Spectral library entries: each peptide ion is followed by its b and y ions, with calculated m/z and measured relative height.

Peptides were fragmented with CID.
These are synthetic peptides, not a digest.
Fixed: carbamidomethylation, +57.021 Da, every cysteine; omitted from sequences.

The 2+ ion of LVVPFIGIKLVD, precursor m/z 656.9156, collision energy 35
213.160(0.15) (b(2))
312.228(0.17) (b(3))
346.197(0.02) (y(3))
474.292(0.14) (y(4))
484.321(0.02) (b(9)++)
501.305(0.46) (y(9)++)
550.839(0.51) (y(10)++)
556.349(0.09) (b(5))
587.376(0.03) (y(5))
600.374(0.13) (y(11)++)
644.398(0.13) (y(6))
669.433(0.07) (b(6))
726.455(0.03) (b(7))
757.482(0.08) (y(7))
839.539(0.13) (b(8))
904.550(0.03) (y(8))
967.634(0.05) (b(9))
1001.603(1.00) (y(9))
1100.671(0.11) (y(10))

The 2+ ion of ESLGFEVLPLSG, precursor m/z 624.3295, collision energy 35
217.082(0.05) (b(2))
276.155(0.05) (y(3))
330.166(0.24) (b(3))
373.208(0.90) (y(4))
486.292(0.93) (y(5))
534.256(0.27) (b(5))
585.361(0.17) (y(6))
663.298(0.07) (b(6))
714.403(0.32) (y(7))
762.367(0.83) (b(7))
861.472(0.05) (y(8))
875.451(1.00) (b(8))
918.493(0.05) (y(9))
972.504(0.02) (b(9))
1085.588(0.17) (b(10))

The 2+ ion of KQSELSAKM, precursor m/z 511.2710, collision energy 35
150.058(0.04) (y(1))
257.161(0.06) (b(2))
278.153(0.17) (y(2))
344.193(0.03) (b(3))
349.190(0.08) (y(3))
372.698(0.02) (b(7)++)
383.194(0.01) (y(7)++)
436.222(0.18) (y(4))
447.223(0.05) (y(8)++)
473.235(0.08) (b(4))
549.307(0.14) (y(5))
586.320(0.16) (b(5))
673.352(0.17) (b(6))
678.349(0.04) (y(6))
744.389(1.00) (b(7))
765.381(0.42) (y(7))
872.484(0.25) (b(8))
893.440(0.49) (y(8))

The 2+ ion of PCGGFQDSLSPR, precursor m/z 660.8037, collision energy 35
258.091(0.21) (b(2))
272.172(0.17) (y(2))
315.112(0.06) (b(3))
359.204(0.30) (y(3))
372.134(0.04) (b(4))
472.288(0.08) (y(4))
519.202(0.10) (b(5))
559.320(0.63) (y(5))
612.277(0.36) (y(11)++)
647.261(0.11) (b(6))
674.347(0.28) (y(6))
762.288(0.42) (b(7))
802.405(0.35) (y(7))
849.320(0.02) (b(8))
949.474(0.13) (y(8))
962.404(0.08) (b(9))
1006.495(0.17) (y(9))
1049.436(0.08) (b(10))
1063.517(1.00) (y(10))
1223.547(0.15) (y(11))

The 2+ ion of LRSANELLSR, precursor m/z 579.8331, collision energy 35
175.119(0.10) (y(1))
262.151(0.08) (y(2))
270.192(0.17) (b(2))
357.224(0.06) (b(3))
375.235(0.12) (y(3))
392.719(0.05) (b(7)++)
428.262(0.04) (b(4))
445.241(0.03) (y(8)++)
449.261(0.01) (b(8)++)
488.319(0.63) (y(4))
492.777(0.02) (b(9)++)
523.291(0.09) (y(9)++)
542.305(0.09) (b(5))
617.362(0.10) (y(5))
671.347(0.59) (b(6))
731.405(0.16) (y(6))
784.431(0.36) (b(7))
802.442(0.22) (y(7))
889.474(1.00) (y(8))
897.515(0.40) (b(8))
984.547(0.26) (b(9))

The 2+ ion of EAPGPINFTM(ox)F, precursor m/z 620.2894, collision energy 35
201.087(0.09) (b(2))
313.122(0.46) (y(2))
355.161(0.07) (b(4))
414.169(0.42) (y(3))
452.214(0.02) (b(5))
561.238(1.00) (y(4))
565.298(0.84) (b(6))
675.281(0.89) (y(5))
679.341(0.88) (b(7))
788.365(0.02) (y(6))
826.409(0.53) (b(8))
885.417(0.14) (y(7))
927.457(0.56) (b(9))
942.439(0.04) (y(8))
1039.492(0.12) (y(9))
1074.492(0.79) (b(10))

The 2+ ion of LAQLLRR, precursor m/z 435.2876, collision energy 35
175.119(0.80) (y(1))
185.128(0.22) (b(2))
279.198(0.07) (y(4)++)
313.187(0.41) (b(3))
331.220(0.10) (y(2))
343.227(0.49) (y(5)++)
348.232(0.01) (b(6)++)
378.746(0.56) (y(6)++)
426.271(1.00) (b(4))
444.304(0.12) (y(3))
539.355(0.08) (b(5))
557.388(0.18) (y(4))
685.447(0.08) (y(5))
695.456(0.89) (b(6))
756.484(0.03) (y(6))

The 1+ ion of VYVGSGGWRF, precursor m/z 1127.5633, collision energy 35
362.207(0.01) (b(3))
419.229(0.02) (b(4))
508.267(0.06) (y(3))
563.282(0.03) (b(6))
565.288(0.04) (y(4))
620.304(0.04) (b(7))
622.310(0.12) (y(5))
709.342(0.06) (y(6))
766.363(0.10) (y(7))
806.383(0.13) (b(8))
865.432(0.12) (y(8))
962.484(1.00) (b(9))
1028.495(0.06) (y(9))

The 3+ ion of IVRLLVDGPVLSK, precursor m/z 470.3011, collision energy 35
147.113(0.01) (y(1))
185.134(0.08) (b(3)++)
213.160(0.10) (b(2))
234.145(0.11) (y(2))
241.676(0.04) (b(4)++)
272.179(0.23) (y(5)++)
298.218(0.34) (b(5)++)
300.689(0.20) (y(6)++)
347.229(0.55) (y(3))
358.203(0.41) (y(7)++)
369.261(0.09) (b(3))
405.266(0.52) (b(7)++)
407.737(0.17) (y(8)++)
433.777(0.26) (b(8)++)
446.297(0.10) (y(4))
464.279(0.34) (y(9)++)
482.345(0.15) (b(4))
531.837(0.06) (b(10)++)
543.350(0.31) (y(5))
588.379(0.06) (b(11)++)
595.429(0.47) (b(5))
598.872(0.37) (y(11)++)
600.372(0.37) (y(6))
631.895(0.03) (b(12)++)
648.406(0.15) (y(12)++)
694.497(0.26) (b(6))
715.398(1.00) (y(7))
809.524(0.08) (b(7))
814.467(0.10) (y(8))
866.546(0.05) (b(8))

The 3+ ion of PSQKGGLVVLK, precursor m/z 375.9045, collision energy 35
147.113(0.08) (y(1))
185.092(0.04) (b(2))
229.670(0.01) (y(4)++)
260.197(0.05) (y(2))
286.213(0.02) (y(5)++)
313.151(0.02) (b(3))
334.690(0.02) (b(7)++)
343.234(0.02) (y(7)++)
359.265(0.10) (y(3))
384.224(0.05) (b(8)++)
407.281(0.04) (y(8)++)
433.758(0.16) (b(9)++)
441.246(0.12) (b(4))
458.334(0.13) (y(4))
471.311(0.06) (y(9)++)
490.300(0.06) (b(10)++)
514.827(1.00) (y(10)++)
555.289(0.01) (b(6))
571.418(0.02) (y(5))
628.439(0.03) (y(6))
668.373(0.02) (b(7))
685.461(0.09) (y(7))
767.441(0.06) (b(8))
813.556(0.03) (y(8))
866.509(0.05) (b(9))

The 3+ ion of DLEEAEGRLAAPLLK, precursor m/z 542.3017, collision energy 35
229.118(0.15) (b(2))
260.197(0.01) (y(2))
358.161(0.07) (b(3))
363.250(0.01) (y(7)++)
441.300(0.04) (y(8)++)
450.707(0.16) (b(8)++)
470.334(0.16) (y(4))
487.203(0.06) (b(4))
507.249(0.07) (b(9)++)
534.332(0.18) (y(10)++)
558.241(0.03) (b(5))
569.851(0.23) (y(11)++)
578.286(0.03) (b(11)++)
612.408(0.10) (y(6))
634.372(0.53) (y(12)++)
687.283(0.03) (b(6))
698.893(1.00) (y(13)++)
725.492(0.10) (y(7))
739.896(0.03) (b(14)++)
900.406(0.02) (b(8))

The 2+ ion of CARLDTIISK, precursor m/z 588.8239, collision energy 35
234.145(0.27) (y(2))
347.229(0.15) (y(3))
359.171(0.02) (b(6)++)
388.176(0.10) (b(3))
415.713(0.06) (b(7)++)
460.313(0.13) (y(4))
472.255(0.03) (b(8)++)
473.290(0.03) (y(8)++)
501.260(0.04) (b(4))
508.809(0.02) (y(9)++)
515.771(0.06) (b(9)++)
561.361(0.40) (y(5))
616.287(0.51) (b(5))
676.388(0.03) (y(6))
717.335(0.13) (b(6))
789.472(0.04) (y(7))
830.419(0.64) (b(7))
943.503(1.00) (b(8))
945.573(0.01) (y(8))
1030.535(0.23) (b(9))

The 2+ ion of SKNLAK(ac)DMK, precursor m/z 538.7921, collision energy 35
216.134(0.19) (b(2))
278.153(0.56) (y(2))
330.177(0.08) (b(3))
393.180(0.09) (y(3))
443.261(0.10) (b(4))
495.276(0.07) (y(8)++)
514.298(0.08) (b(5))
563.286(0.15) (y(4))
634.323(0.34) (y(5))
684.404(0.09) (b(6))
747.407(0.28) (y(6))
799.431(1.00) (b(7))
861.450(0.90) (y(7))
930.471(0.09) (b(8))

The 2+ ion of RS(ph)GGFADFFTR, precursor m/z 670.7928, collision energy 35
276.167(0.06) (y(2))
324.107(0.14) (b(2))
343.169(0.06) (y(5)++)
423.235(0.06) (y(3))
438.150(0.02) (b(4))
452.222(0.01) (y(7)++)
459.679(0.22) (b(8)++)
480.732(0.02) (y(8)++)
533.213(0.02) (b(9)++)
570.303(1.00) (y(4))
583.737(0.03) (b(10)++)
585.218(0.15) (b(5))
592.742(0.03) (y(10)++)
656.255(0.11) (b(6))
685.330(0.08) (y(5))
756.367(0.07) (y(6))
771.282(0.40) (b(7))
903.436(0.04) (y(7))
918.351(0.04) (b(8))
960.457(0.02) (y(8))
1017.479(0.25) (y(9))
1065.419(0.04) (b(9))
1166.467(0.05) (b(10))
1184.477(0.04) (y(10))